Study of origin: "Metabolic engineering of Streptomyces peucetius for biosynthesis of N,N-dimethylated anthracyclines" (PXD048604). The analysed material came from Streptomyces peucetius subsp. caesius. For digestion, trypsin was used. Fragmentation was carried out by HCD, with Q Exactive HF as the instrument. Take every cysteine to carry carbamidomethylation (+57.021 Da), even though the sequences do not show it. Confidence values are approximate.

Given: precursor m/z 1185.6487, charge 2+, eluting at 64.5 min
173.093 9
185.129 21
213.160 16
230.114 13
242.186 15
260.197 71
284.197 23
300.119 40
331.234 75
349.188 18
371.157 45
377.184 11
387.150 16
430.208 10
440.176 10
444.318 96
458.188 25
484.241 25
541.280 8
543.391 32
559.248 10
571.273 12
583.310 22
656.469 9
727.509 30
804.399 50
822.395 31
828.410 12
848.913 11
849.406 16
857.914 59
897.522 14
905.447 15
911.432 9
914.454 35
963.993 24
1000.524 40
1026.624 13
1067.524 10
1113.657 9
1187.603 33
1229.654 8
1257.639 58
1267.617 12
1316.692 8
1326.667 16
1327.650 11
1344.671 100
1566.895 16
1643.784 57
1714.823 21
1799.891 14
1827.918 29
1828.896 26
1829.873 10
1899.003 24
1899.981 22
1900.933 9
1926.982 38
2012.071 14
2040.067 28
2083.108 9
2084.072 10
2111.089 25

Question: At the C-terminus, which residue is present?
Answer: K = lysine.

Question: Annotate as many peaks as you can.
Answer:
m/z 1344.671: b(13)
m/z 444.318: y(4)
m/z 331.234: y(3)
m/z 260.197: y(2)
m/z 857.914: b(17) 2+
m/z 1257.639: b(12)
m/z 1643.784: b(16)
m/z 804.399: b(8)
m/z 371.157: internal PSDA
m/z 300.119: internal PSD
m/z 1000.524: b(10)
m/z 1926.982: b(19)
m/z 914.454: b(18) 2+
m/z 543.391: y(5)
m/z 822.395: b(16) 2+
m/z 727.509: y(7)
m/z 1827.918: b(18)
m/z 2040.067: b(20)
m/z 2111.089: b(21)
m/z 484.241: internal PSDAL
m/z 963.993: b(19) 2+
m/z 284.197: internal ALV
m/z 583.310: internal PSDALV
m/z 185.129: internal AL
m/z 1714.823: b(17)
m/z 349.188: a(4)
m/z 213.160: internal LV
m/z 849.406: b(17)-NH3 2+
m/z 1566.895: y(15)
m/z 1326.667: b(13)-H2O
m/z 387.150: internal SPSD
m/z 905.447: b(18)-H2O 2+
m/z 242.186: y(2)-H2O
m/z 2012.071: a(20)
m/z 897.522: y(17) 2+
m/z 230.114: b(3)
m/z 1026.624: y(10)
m/z 848.913: b(17)-H2O 2+
m/z 377.184: b(4)
m/z 1327.650: b(13)-NH3
m/z 559.248: b(6)-H2O
m/z 430.208: b(5)-H2O
m/z 2083.108: a(21)
m/z 173.093: b(2)
m/z 656.469: y(6)
m/z 1113.657: y(11)
m/z 541.280: internal PVWAS

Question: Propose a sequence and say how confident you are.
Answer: TAGFAEARPVWASPSDALVLALK
ID confidence: 99%

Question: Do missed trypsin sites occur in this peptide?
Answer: No.

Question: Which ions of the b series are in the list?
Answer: b2, b3, b4, b8, b10, b12, b13, b16, b17, b18, b19, b20 and b21.